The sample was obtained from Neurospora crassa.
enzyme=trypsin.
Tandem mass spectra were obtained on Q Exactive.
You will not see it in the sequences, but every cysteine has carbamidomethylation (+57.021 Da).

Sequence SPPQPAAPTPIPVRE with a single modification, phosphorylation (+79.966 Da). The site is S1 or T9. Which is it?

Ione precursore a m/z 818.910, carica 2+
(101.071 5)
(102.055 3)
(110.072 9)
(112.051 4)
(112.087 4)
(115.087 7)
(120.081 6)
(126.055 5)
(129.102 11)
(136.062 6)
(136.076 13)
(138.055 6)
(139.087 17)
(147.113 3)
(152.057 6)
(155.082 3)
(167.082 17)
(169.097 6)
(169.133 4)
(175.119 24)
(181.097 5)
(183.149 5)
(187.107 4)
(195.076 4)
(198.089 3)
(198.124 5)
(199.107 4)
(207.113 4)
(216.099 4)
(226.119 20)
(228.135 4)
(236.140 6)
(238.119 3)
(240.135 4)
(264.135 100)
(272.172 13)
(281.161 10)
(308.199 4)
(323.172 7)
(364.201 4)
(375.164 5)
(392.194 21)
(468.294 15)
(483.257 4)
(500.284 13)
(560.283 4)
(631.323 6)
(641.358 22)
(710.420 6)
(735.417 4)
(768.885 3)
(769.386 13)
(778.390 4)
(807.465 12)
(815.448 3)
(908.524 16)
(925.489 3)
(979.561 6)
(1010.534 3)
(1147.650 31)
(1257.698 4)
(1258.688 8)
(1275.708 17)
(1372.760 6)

The position is S1, as in S(ph)PPQPAAPTPIPVRE. Putting the modification on S1 matches y8+ at 908.524, y11+ at 1147.650 and y12+ at 1275.708; putting it on T9 does not.

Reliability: confident
Fragment annotation: imm. Q (101.07); imm. E (102.06); imm. R-NH3 (112.09); b2-H3PO4+ (167.08); internal-PA (169.10); internal-PT-H2O (181.10); internal-PQ-CO (198.12); internal-PT (199.11); internal-PQ (226.12); internal-PAA (240.14); b3-H3PO4+ (264.14); internal-PIP (308.20); internal-PPQ (323.17); b4-H3PO4+ (392.19); y4-NH3+ (483.26); y4+ (500.28); b6-H3PO4+ (560.28); b7-H3PO4+ (631.32); y6+ (710.42); y14++ (735.42); y8+ (908.52); y9+ (979.56); y11+ (1147.65); y12-H2O+ (1257.70); y12-NH3+ (1258.69); y12+ (1275.71); y13+ (1372.76)